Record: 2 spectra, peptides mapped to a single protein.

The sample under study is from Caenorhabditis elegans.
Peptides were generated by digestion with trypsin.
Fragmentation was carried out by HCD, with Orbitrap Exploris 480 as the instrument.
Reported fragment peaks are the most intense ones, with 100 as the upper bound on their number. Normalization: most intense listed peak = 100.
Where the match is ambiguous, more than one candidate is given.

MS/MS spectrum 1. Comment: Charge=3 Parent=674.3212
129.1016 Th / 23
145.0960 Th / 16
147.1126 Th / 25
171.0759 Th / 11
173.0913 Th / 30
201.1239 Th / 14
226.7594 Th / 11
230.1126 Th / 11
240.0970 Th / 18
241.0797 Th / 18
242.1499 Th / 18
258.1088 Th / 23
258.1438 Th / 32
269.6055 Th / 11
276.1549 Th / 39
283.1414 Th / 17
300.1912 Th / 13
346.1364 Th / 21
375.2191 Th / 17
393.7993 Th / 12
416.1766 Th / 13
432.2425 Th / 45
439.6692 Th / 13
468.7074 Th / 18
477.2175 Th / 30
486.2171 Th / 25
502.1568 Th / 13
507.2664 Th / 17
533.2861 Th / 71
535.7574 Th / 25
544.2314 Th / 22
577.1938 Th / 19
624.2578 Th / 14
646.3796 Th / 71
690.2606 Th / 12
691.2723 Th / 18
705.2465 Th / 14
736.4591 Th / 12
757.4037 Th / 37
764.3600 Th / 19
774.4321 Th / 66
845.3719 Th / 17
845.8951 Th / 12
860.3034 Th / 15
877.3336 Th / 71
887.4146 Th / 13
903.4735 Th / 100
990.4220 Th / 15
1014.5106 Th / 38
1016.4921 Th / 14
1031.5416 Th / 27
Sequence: ATQDQM(+15.99)ADLQEQLTGVEK 99%
Assignments:
129.1016  y1-H2O
145.0960  a2
147.1126  y1
173.0913  b2
230.1126  internal-TQ
240.0970  internal-QE-H2O
242.1499  internal-LQ
258.1088  internal-QE
258.1438  y2-H2O
276.1549  y2
283.1414  b3-H2O
375.2191  y3
416.1766  b4
432.2425  y4
486.2171  internal-DLQE
507.2664  y9-H2O++
533.2861  y5
544.2314  b5
646.3796  y6
691.2723  b6
757.4037  y7-NH3
774.4321  y7
860.3034  b8-NH3
877.3336  b8
903.4735  y8
990.4220  b9
1014.5106  y9-NH3
1031.5416  y9

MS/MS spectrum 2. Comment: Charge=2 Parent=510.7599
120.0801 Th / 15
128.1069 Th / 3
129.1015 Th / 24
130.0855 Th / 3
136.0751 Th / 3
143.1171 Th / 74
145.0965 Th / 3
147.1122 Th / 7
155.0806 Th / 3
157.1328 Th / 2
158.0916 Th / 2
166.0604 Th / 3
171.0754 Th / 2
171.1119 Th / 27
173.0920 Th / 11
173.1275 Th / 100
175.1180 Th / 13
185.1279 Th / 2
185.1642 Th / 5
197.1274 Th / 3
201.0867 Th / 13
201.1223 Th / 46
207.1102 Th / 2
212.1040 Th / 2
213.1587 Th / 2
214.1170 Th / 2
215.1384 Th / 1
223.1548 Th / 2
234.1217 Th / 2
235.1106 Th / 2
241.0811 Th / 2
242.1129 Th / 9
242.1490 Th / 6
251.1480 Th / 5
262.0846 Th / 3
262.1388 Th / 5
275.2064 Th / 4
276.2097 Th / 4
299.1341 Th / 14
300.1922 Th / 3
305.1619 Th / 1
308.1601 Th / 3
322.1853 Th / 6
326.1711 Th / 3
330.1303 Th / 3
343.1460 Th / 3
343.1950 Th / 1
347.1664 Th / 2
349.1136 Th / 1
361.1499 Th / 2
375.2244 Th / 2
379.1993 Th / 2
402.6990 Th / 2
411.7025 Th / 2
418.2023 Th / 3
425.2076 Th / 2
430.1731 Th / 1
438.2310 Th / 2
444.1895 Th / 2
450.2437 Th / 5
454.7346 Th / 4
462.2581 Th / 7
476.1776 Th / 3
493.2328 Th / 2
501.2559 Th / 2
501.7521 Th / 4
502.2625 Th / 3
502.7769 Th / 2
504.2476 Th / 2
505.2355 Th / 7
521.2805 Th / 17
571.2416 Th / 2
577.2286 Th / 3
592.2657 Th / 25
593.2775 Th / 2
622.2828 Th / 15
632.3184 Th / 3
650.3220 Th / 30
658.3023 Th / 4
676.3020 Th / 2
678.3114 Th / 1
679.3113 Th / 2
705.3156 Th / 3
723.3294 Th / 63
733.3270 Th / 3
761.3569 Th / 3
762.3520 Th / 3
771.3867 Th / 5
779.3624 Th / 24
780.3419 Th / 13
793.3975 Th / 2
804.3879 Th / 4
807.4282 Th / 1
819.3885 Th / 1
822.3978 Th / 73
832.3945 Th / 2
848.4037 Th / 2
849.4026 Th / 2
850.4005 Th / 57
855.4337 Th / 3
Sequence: GIAEEAQFR 99%
Assignments:
120.0801  Imm-F
143.1171  a2
158.0916  y1-NH3
171.1119  b2
175.1180  y1
242.1490  b3
305.1619  y2-NH3
322.1853  y2
330.1303  internal-AEE
347.1664  internal-AQF
450.2437  y3
501.7521  parent-H2O++
521.2805  y4
650.3220  y5
761.3569  y6-H2O
779.3624  y6
832.3945  y7-H2O
850.4005  y7

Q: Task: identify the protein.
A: Spindle apparatus protein lin-5 (lin-5, P45970).

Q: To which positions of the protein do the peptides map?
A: GIAEEAQFR (266-274), ATQDQMADLQEQLTGVEK (365-382).

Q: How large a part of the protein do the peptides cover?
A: 3% coverage, from 27 of 821 residues.